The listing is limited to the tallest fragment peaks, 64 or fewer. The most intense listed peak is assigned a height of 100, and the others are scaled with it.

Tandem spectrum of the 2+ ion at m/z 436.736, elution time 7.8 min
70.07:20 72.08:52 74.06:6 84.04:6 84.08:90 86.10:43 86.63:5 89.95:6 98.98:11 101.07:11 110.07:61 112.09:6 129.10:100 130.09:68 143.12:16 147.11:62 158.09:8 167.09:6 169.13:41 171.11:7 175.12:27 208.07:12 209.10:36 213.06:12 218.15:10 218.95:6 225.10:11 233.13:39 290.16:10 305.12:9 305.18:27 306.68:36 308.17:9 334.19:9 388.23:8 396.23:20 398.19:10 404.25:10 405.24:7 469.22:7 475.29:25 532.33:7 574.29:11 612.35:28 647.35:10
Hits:
- M(ox)LHAVSAK (prob. 0.99)
Bonds covered: 6 of 7; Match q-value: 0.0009
Fragment matches: 72.08 V immonium, 84.08 K-NH3 immonium, 86.10 L/I immonium, 110.07 H immonium, 129.10 y1-H2O, 130.09 y1-NH3, 143.12 internal AV-CO, 147.11 y1, 171.11 internal AV, 209.10 internal HA, 218.15 y2, 233.13 a2, 305.18 y3, 306.68 y6++, 308.17 internal HAV, 334.19 b3-CH4SO, 398.19 b3, 404.25 y4, 469.22 b4, 475.29 y5, 612.35 y6

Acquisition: Taxonomy: Hyphomicrobium sp. MC8b. Sample details: strain: MC8b; material: cells; medium: mineral minimal medium; time: exponential phase; genome: PRJEB40967. The proteins had been digested by trypsin. Mass spectrometer used: Q Exactive HF.